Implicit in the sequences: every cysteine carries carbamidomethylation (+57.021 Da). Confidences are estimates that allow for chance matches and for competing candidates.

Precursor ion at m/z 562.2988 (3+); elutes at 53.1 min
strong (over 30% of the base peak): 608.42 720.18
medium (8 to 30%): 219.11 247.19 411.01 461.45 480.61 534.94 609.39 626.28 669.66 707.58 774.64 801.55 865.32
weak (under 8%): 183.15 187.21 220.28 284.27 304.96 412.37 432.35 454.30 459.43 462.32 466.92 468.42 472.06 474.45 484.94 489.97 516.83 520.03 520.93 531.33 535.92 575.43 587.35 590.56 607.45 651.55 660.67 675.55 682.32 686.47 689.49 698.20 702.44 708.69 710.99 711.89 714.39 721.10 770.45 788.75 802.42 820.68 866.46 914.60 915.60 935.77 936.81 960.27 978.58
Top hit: M[+15.9949]VTSTDVDIVFSKVK
Certainty: 0.99
Chemical formula: C74H125N17O25S
Calculated monoisotopic mass: 1683.8753 Da
Precursor error: -0.4 ppm
Bonds covered: 9 of 14
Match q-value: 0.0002
Protein's organism: Sus scrofa
Precursor neutral mass: 1683.875 Da
Peak assignments: 219.11: a2, 247.19: b2, 411.01: y7++, 461.45: y4, 462.32: y4 M+1, 468.42: y8++, 480.61: y13+++, 575.43: y10++, 608.42: y5, 609.39: y5 M+1, 626.28: y11++, 669.66: y12++, 689.49: y6-H2O, 707.58: y6, 708.69: y6 M+1, 720.18: y13++, 820.68: y7, 865.32: b8, 866.46: b8 M+1, 935.77: y8, 936.81: y8 M+1, 978.58: b9

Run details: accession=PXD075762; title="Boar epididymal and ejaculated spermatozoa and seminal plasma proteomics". Sample origin: Sus scrofa domesticus. SDS protein extraction, SDS-PAGE (4-20%) cut into 20 bands, in-gel digestion, C18 zip-tip cleanup; nanoLC (PepMap C18 50 cm, 90 min gradient) on LTQ Orbitrap Velos, positive DDA top-20 CID. The sample: strain: Pietrain; material: epididymal spermatozoa; health: mature fertile; fraction: gel band 18; extract: SDS extraction, SDS-PAGE in-gel tryptic digest. The digestion used trypsin. MS2 spectra: CID, acquired on LTQ Orbitrap Velos. Fragment tolerance: 0.5 m/z.